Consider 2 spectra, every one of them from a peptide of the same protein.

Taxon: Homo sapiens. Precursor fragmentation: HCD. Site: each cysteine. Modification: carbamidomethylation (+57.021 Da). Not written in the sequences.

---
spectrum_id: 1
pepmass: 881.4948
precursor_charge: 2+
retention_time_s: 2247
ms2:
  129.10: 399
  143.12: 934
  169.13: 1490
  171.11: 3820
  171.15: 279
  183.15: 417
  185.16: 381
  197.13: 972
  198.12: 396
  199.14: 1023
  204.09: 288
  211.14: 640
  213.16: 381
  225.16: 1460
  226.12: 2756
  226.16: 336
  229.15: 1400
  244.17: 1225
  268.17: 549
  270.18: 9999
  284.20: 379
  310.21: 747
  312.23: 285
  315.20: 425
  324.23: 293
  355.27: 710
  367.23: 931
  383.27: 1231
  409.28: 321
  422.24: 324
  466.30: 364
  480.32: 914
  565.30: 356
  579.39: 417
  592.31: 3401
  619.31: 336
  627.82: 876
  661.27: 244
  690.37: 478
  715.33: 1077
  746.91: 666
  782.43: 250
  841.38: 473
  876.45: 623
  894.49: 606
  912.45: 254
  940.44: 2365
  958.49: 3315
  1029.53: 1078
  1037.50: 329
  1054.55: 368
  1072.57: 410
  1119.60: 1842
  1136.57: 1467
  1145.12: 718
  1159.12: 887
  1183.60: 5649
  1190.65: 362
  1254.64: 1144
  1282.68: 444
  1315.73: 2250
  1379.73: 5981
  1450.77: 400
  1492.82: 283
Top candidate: AVVLPVPQPEIM[+15.9949]EVPK (99%)
Fragment ions: b3 270.18, y12 1379.73, y10 1183.60, b2 171.11, y10²⁺ 592.31, y8 958.49, internal PQ 226.12, y12-CH4SO 1315.73, y10-CH4SO 1119.60, internal PV-CO 169.13, b4 383.27, y2 244.17, internal PEIM[+15.9949]EV 715.33, internal VV 199.14, internal PV 197.13, a2 143.12, b5 480.32, internal VLP 310.21, a4 355.27, y13²⁺ 746.91, internal LP 211.14, y8-CH4SO 894.49, y12²⁺ 690.37, y11 1282.68, b6 579.39, internal LP-CO 183.15, y1-H2O 129.10, internal PQ-CO 198.12, internal VL-CO 185.16, internal VL 213.16, internal PQPEI 565.30, y2-H2O 226.16, y5 619.31, internal PVPQ 422.24, internal VVLP 409.28, internal VVL 312.23, y13 1492.82, internal VV-CO 171.15

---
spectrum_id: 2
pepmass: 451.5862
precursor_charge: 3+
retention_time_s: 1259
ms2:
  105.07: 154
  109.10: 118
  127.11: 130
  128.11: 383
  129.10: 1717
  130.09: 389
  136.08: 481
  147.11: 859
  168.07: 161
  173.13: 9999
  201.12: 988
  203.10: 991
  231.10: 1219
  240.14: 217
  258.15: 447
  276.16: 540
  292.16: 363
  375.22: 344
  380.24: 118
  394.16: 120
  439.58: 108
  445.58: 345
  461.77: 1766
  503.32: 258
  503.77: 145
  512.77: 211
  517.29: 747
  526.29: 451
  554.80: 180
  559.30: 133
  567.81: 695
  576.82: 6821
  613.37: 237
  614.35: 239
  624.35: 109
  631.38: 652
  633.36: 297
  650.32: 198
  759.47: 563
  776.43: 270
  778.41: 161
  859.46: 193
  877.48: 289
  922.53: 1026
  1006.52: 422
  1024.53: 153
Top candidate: SITEYKQKVEK (99%)
Fragment ions: a2 173.13, y9²⁺ 576.82, y7²⁺ 461.77, y1-H2O 129.10, internal TE 231.10, y7 922.53, internal TE-CO 203.10, b2 201.12, y1 147.11, y8-H2O²⁺ 517.29, y9-H2O²⁺ 567.81, y5 631.38, y6 759.47, y2 276.16, immonium Y 136.08, y8²⁺ 526.29, y2-H2O 258.15, y1-NH3 130.09, internal YK 292.16, prec-H2O³⁺ 445.58, y3 375.22, y10²⁺ 633.36, y4 503.32, y5-NH3 614.35, y5-H2O 613.37, internal TEY 394.16, y6²⁺ 380.24, y10-H2O²⁺ 624.35

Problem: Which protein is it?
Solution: Beta-casein (CSN2, P05814).

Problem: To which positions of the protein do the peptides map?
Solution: SITEYKQKVEK (28-38), AVVLPVPQPEIMEVPK (88-103).

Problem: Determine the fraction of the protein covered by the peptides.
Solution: Coverage = 27/226 residues = 12%.